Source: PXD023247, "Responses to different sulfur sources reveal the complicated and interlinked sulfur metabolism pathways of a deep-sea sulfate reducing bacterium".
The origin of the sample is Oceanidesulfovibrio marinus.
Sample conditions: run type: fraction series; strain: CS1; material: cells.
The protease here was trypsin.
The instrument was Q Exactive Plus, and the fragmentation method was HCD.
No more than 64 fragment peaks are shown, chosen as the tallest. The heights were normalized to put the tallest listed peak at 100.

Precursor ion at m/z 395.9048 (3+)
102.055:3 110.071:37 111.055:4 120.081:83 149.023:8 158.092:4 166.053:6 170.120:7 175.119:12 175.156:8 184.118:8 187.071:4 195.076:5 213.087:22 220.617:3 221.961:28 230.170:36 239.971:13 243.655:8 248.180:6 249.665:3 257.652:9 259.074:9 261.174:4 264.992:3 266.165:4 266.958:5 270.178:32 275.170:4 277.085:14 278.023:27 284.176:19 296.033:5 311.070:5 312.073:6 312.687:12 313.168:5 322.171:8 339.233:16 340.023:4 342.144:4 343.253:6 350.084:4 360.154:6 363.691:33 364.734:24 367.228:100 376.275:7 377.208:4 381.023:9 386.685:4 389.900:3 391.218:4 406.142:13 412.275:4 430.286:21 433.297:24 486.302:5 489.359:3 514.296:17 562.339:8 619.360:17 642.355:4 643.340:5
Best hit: [TMT6plex]-ISHGEGK[TMT6plex]
Reliability: near certain, 99%
Next best: none found
Modified residues: a TMT 6/10/11-plex tag on the N-terminus and a TMT 6/10/11-plex tag on K7; Chemical formula: C46[13C]8H90N12[15N]2O15; Monoisotopic mass: 1184.6919 Da; Precursor mass error: +0.6 ppm; Explained intensity: 25%; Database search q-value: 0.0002; Observed mass: 1184.693 Da; Residues the ladder does not order: none
Assigned peaks: y1 +K[TMT6plex] (376.275), y2 +G (433.297), y3 +E (562.339), y4 +G (619.360), b1 +[TMT6plex]-I (343.253), b2 +S (430.286), b3 2+ +H (284.176), b4 2+ +G (312.687), b5 2+ +E (377.208), b2-H2O (412.275), b3-H2O 2+ (275.170), precursor-H2O 3+ (389.900), Imm-E (102.055), Imm-H (110.071), cleaved tag (230.170)